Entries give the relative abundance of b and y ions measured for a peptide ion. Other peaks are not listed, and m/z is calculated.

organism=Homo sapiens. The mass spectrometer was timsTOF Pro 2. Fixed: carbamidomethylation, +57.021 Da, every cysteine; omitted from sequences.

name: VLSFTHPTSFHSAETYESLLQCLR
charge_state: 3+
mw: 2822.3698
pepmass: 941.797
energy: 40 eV
peak_mz: [288.203, 447.260, 448.234, 548.308, 576.292, 627.817, 671.333, 685.367, 689.376, 706.852, 771.373, 802.460, 821.897, 853.912, 889.492, 967.950, 1011.466, 1018.535, 1068.008, 1070.012, 1117.568, 1124.550, 1138.542, 1181.598, 1188.579, 1189.066, 1282.646, 1306.116, 1325.136, 1411.689, 1412.696, 1569.758]
RelativeIntensity: [635, 668, 999, 402, 939, 494, 190, 407, 163, 602, 700, 418, 440, 565, 592, 640, 657, 662, 679, 744, 597, 342, 739, 380, 445, 315, 109, 375, 576, 288, 233, 266]
ann: ["y2", "b4", "y3", "b5", "y4", "b11++", "b12++", "b6", "y5", "b13++", "b14++", "y6", "b15++", "y14++", "y7", "b17++", "b18++", "y8", "b19++", "y18++", "b10", "b20++", "y19++", "y9", "b21++", "y20++", "y10", "y22++", "b23++", "y11", "b13", "y13"]

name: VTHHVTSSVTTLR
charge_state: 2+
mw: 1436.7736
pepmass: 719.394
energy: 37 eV
peak_mz: [338.182, 475.241, 490.298, 574.310, 589.367, 675.357, 676.399, 763.431, 849.421, 864.479, 963.547, 1049.537, 1100.606]
RelativeIntensity: [682, 629, 615, 307, 240, 476, 408, 331, 317, 682, 999, 677, 360]
ann: ["b3", "b4", "y4", "b5", "y5", "b6", "y6", "y7", "b8", "y8", "y9", "b10", "y10"]

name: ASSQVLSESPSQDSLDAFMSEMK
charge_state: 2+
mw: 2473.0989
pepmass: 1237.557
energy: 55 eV
peak_mz: [374.167, 473.235, 494.228, 586.320, 625.268, 673.352, 772.337, 802.394, 889.426, 958.401, 1071.485, 1073.511, 1158.517]
RelativeIntensity: [485, 475, 504, 867, 387, 490, 304, 411, 500, 343, 225, 999, 211]
ann: ["b4", "b5", "y4", "b6", "y5", "b7", "y6", "b8", "b9", "y8", "y9", "b11", "y10"]

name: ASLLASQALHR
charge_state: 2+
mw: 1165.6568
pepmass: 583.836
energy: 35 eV
peak_mz: [272.160, 312.178, 385.245, 456.282, 496.299, 624.358, 711.390, 782.427, 895.511, 1008.595]
RelativeIntensity: [256, 253, 256, 305, 250, 259, 639, 999, 237, 289]
ann: ["b3", "y2", "b4", "b5", "y4", "y5", "y6", "y7", "y8", "y9"]

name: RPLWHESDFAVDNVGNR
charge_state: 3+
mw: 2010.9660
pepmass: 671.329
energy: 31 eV
peak_mz: [410.217, 445.252, 453.733, 511.246, 553.325, 559.295, 674.322, 690.383, 773.390, 991.496, 1021.485, 1106.522, 1193.555, 1239.591, 1322.597]
RelativeIntensity: [648, 270, 383, 999, 240, 232, 162, 119, 624, 257, 240, 335, 251, 211, 105]
ann: ["b6++", "y4", "b7++", "b8++", "b4", "y5", "y6", "b5", "y7", "y9", "b8", "y10", "y11", "b10", "y12"]

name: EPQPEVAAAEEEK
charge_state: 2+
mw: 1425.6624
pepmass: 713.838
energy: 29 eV
peak_mz: [534.241, 581.257, 676.315, 680.325, 747.352, 846.420, 1072.516]
RelativeIntensity: [290, 541, 702, 548, 541, 612, 999]
ann: ["y4", "b5", "y6", "b6", "y7", "y8", "y10"]

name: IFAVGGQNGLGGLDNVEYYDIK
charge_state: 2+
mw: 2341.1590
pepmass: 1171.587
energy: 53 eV
peak_mz: [260.197, 375.224, 538.287, 545.308, 701.350, 830.393, 844.431, 957.515, 1071.558, 1385.658]
RelativeIntensity: [388, 890, 999, 466, 875, 243, 274, 704, 818, 259]
ann: ["y2", "y3", "y4", "b6", "y5", "y6", "b9", "b10", "b12", "y12"]

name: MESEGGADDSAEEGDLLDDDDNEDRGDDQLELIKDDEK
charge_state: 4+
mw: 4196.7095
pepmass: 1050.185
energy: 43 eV
peak_mz: [261.090, 477.165, 634.304, 662.245, 747.388, 777.272, 892.299, 1131.504, 1246.531, 1303.073, 1480.502, 1593.586]
RelativeIntensity: [371, 999, 475, 901, 590, 535, 600, 802, 289, 333, 49, 306]
ann: ["b2", "b4", "y5", "b7", "y6", "b8", "b9", "y19++", "y21++", "y22++", "b15", "b16"]

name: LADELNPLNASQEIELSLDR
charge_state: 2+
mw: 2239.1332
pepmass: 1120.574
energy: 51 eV
peak_mz: [403.230, 429.198, 490.262, 542.282, 656.325, 732.389, 845.473, 866.462, 980.505, 1051.542, 1102.574, 1189.606, 1374.686, 1584.823]
RelativeIntensity: [585, 679, 601, 515, 757, 999, 484, 702, 648, 515, 913, 507, 484, 265]
ann: ["y3", "b4", "y4", "b5", "b6", "y6", "y7", "b8", "b9", "b10", "y9", "y10", "y12", "y14"]

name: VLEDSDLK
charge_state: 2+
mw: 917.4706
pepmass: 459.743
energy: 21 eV
peak_mz: [213.160, 260.197, 342.202, 375.224, 457.229, 462.256, 544.261, 577.283, 659.288, 706.325, 772.372, 819.409]
RelativeIntensity: [63, 62, 77, 62, 65, 77, 40, 192, 157, 999, 52, 238]
ann: ["b2", "y2", "b3", "y3", "b4", "y4", "b5", "y5", "b6", "y6", "b7", "y7"]

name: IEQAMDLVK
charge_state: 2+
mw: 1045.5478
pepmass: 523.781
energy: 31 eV
peak_mz: [359.265, 371.193, 474.292, 605.333, 676.370, 688.297, 804.428, 933.471]
RelativeIntensity: [999, 474, 812, 740, 251, 870, 410, 467]
ann: ["y3", "b3", "y4", "y5", "y6", "b6", "y7", "y8"]

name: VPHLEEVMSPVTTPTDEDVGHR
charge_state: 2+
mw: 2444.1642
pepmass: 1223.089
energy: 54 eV
peak_mz: [583.295, 705.357, 712.337, 804.425, 935.466, 1022.498, 1126.512]
RelativeIntensity: [576, 793, 869, 98, 749, 977, 999]
ann: ["y5", "b6", "y6", "b7", "b8", "b9", "y10"]

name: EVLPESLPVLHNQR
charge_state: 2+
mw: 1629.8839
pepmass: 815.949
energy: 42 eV
peak_mz: [303.178, 342.202, 417.220, 439.255, 554.279, 655.330, 667.363, 766.432, 768.414, 863.485, 865.467, 964.535, 976.569, 1063.601, 1192.643, 1289.696]
RelativeIntensity: [439, 518, 999, 407, 544, 719, 634, 153, 360, 983, 423, 338, 264, 544, 788, 851]
ann: ["y2", "b3", "y3", "b4", "y4", "b6", "y5", "y6", "b7", "y7", "b8", "b9", "y8", "y9", "y10", "y11"]

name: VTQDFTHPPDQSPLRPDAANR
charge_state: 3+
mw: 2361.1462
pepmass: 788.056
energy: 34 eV
peak_mz: [444.209, 548.797, 591.277, 612.826, 670.339, 692.325, 718.866, 767.392, 782.376, 829.384, 835.922, 886.445, 959.980, 966.466, 1017.493]
RelativeIntensity: [448, 967, 319, 295, 539, 228, 354, 999, 315, 295, 307, 405, 511, 256, 185]
ann: ["b4", "y10++", "b5", "y11++", "y12++", "b6", "y13++", "y14++", "b14++", "b7", "y15++", "y16++", "y17++", "b17++", "y18++"]